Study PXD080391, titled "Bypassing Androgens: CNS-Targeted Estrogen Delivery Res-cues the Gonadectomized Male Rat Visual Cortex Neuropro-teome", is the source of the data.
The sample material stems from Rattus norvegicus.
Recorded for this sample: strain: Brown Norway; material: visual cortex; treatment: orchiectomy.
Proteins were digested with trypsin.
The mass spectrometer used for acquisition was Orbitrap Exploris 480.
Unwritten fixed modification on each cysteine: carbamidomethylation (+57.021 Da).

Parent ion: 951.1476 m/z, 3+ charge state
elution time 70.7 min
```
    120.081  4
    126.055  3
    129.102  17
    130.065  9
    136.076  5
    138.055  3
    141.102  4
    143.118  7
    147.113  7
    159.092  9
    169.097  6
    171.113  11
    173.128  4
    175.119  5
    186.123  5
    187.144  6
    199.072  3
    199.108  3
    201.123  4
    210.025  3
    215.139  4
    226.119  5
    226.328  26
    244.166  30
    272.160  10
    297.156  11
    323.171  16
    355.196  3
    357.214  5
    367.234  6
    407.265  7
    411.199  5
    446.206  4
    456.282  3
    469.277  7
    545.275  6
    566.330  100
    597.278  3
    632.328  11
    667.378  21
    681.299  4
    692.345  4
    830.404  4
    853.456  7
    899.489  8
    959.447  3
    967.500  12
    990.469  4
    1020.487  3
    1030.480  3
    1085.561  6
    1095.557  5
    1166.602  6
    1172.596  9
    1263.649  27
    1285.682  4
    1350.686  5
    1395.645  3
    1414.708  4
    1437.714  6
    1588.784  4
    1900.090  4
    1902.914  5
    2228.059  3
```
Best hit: VATLAEGKEWSLESSPAQNWTPPQPK, almost certain, 99%
Modified residues: none
Precursor error: +0.8 ppm
Explained intensity: 78%
Protein match: ADP-ribosylation factor GTPase-activating protein 1 (Arfgap1, Q62848)
Species: Rattus norvegicus
Stretches of unproven order: V1-A2, L4-A5, E6-E9, P23-Q24
Ion assignments: 129.10 -> y_1-H2O; 141.10 -> int. PA-CO; 143.12 -> a_2; 147.11 -> y_1; 159.09 -> Imm-W; 169.10 -> int. PA; 171.11 -> b_2; 173.13 -> int. SL-CO; 186.12 -> int. GK; 187.14 -> int. TL-CO; 199.11 -> int. TP; 201.12 -> int. SL; 215.14 -> int. TL; 226.12 -> int. PQ; 244.17 -> y_2; 272.16 -> b_3; 297.16 -> int. PAQ; 323.17 -> int. PPQ; 355.20 -> y_3-NH3; 357.21 -> int. ATLA; 367.23 -> b_4-H2O; 411.20 -> int. PAQN; 456.28 -> b_5; 469.28 -> y_4; 566.33 -> y_5; 597.28 -> int. PAQNW; 632.33 -> y_11++; 667.38 -> y_6; 853.46 -> y_7; 899.49 -> b_9; 967.50 -> y_8; 1085.56 -> b_10; 1095.56 -> y_9; 1166.60 -> y_10; 1172.60 -> b_11; 1263.65 -> y_11; 1285.68 -> b_12; 1350.69 -> y_12; 1437.71 -> y_13; 1588.78 -> b_15